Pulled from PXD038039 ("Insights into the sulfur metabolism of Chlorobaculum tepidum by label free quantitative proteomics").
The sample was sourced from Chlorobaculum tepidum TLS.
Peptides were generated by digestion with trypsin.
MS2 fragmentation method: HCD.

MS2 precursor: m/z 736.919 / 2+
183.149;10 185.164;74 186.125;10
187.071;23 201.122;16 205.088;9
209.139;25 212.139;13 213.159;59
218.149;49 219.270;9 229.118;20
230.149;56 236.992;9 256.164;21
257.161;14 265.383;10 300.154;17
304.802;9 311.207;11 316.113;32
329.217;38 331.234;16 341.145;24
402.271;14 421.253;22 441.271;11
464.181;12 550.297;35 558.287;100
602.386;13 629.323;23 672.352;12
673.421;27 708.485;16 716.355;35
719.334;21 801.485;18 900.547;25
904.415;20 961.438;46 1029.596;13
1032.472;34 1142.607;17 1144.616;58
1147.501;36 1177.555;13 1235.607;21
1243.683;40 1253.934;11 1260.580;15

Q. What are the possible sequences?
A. TKVDEVQASLALAK
Match probability: 99%

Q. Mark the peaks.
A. y2 218.149, y3 331.234, y4 402.271, y6 602.386, y7 673.421, y8 801.485, y9 900.547, y10 1029.596, y11 1144.616, y12 1243.683, b2 230.149, b3 329.217, b6 672.352, b11 1142.607, y2-NH3 201.122, b2-H2O 212.139, b3-H2O 311.207, internal ALA 256.164
Probably co-isolated: LVLDAGGMSAPAGDAK (2+), giving b2 213.159, b4 441.271, y6 558.287, y7 629.323, y8 716.355, y10 904.415, y11 961.438, y12 1032.472, y13 1147.501, y14 1260.580